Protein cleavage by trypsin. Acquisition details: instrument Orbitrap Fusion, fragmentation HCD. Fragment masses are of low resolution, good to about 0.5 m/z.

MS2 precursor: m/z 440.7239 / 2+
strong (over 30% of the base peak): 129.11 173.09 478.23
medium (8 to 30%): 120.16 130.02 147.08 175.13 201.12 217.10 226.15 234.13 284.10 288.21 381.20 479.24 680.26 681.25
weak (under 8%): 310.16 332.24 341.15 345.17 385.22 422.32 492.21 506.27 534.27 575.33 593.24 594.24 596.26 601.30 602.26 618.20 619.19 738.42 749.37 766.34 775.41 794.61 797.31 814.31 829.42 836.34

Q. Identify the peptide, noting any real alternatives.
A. SLSDPFSK (almost certain, 99%)

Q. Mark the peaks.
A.
- y1, 147.08
- y2, 234.13
- y3, 381.20
- y4, 478.23
- y5, 593.24
- y6, 680.26
- b2, 201.12
- b3, 288.21
- y1-18, 129.11
- y2-17, 217.10
- y5-18, 575.33
- y7-18, 775.41
- b4-18, 385.22
- a2, 173.09
- Imm-F, 120.16